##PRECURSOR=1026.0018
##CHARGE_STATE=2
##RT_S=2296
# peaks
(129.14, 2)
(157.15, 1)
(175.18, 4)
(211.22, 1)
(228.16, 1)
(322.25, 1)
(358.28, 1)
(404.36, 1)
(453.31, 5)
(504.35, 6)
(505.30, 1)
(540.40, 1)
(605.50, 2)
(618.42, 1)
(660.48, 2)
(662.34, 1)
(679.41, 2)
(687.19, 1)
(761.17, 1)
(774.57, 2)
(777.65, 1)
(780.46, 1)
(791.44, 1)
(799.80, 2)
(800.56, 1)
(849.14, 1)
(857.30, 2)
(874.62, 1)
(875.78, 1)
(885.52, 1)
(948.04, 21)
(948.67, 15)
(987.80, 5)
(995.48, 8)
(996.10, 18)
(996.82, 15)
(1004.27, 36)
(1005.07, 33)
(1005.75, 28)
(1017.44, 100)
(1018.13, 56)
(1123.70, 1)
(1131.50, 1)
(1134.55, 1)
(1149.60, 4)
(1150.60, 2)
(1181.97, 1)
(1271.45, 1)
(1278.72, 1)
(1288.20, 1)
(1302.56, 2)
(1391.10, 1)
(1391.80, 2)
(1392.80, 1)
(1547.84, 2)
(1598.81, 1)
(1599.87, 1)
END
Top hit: ARFERLETHMTPEMFR - 0.99
Monoisotopic mass: 2049.9877 Da
Error: +0.7 ppm
Backbone bonds with an ion: 8 of 15
Precursor neutral mass: 2049.989 Da
Fragment annotation: 175.18 is y1; 322.25 is y2; 453.31 is y3; 679.41 is y5; 780.46 is y6; 1149.60 is y9; 1391.80 is y11; 1547.84 is y12; 774.57 is y12++; 504.35 is b4; 1598.81 is b13; 1017.44 is precursor-H2O++; 505.30 is b4 isotope; 1150.60 is y9 isotope; 1392.80 is y11 isotope; 1599.87 is b13 isotope

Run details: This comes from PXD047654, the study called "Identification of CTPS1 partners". Sample origin: Homo sapiens. The sample: strain: HEK293T; material: cells; extract: GFP-Trap immunoprecipitate, on-bead tryptic digest. The proteins had been digested by trypsin. Spectra were recorded on Orbitrap Fusion using HCD fragmentation. Fragment m/z values are accurate only to about 0.5.